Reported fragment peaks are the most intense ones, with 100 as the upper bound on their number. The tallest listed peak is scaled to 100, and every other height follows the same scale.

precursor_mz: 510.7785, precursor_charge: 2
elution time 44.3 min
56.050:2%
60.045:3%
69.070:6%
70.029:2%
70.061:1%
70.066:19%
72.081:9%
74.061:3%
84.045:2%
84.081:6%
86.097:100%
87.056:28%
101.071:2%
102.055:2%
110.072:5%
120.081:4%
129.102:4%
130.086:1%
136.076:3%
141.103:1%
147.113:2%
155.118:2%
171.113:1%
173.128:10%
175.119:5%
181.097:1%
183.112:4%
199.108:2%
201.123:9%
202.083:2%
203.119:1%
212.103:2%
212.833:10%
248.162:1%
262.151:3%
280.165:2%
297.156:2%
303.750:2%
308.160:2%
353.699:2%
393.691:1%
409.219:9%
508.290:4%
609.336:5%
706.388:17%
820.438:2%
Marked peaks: 175.12 y1 +R, 262.15 y2 +S, 409.22 y3 +F, 508.29 y4 +V, 609.34 y5 +T, 706.39 y6 +P, 353.70 y6++, 820.44 y7 +N, 201.12 b2 +IS, 183.11 b2-H2O, 297.16 b3-H2O, 173.13 a2, 171.11 int(PT-CO), 181.10 int(PT-H2O), 199.11 int(PT), 202.08 int(SN), 212.10 int(NP), 60.05 S immonium, 70.07 P immonium, 72.08 V immonium, 74.06 T immonium, 86.10 L/I immonium, 87.06 N immonium, 120.08 F immonium
Rank 1: ISNPTVFSR
Match probability: 0.99
Other candidates: none close
Modified residues: none | Error: +2.4 ppm | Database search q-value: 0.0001 | Taxon: Fructobacillus tropaeoli | Order not fixed by the main ion series: I1-S2

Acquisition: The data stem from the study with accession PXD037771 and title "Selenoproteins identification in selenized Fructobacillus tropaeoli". The sample comes from Fructobacillus tropaeoli. Experimental condition: strain: CRL 2034; material: cell-free extract; medium: MRSf; time: 24 h growth; extract: size-exclusion chromatography selenium peak fraction, trypsin digest. The digestion used trypsin. Fragmentation was carried out by HCD, with Q Exactive HF as the instrument.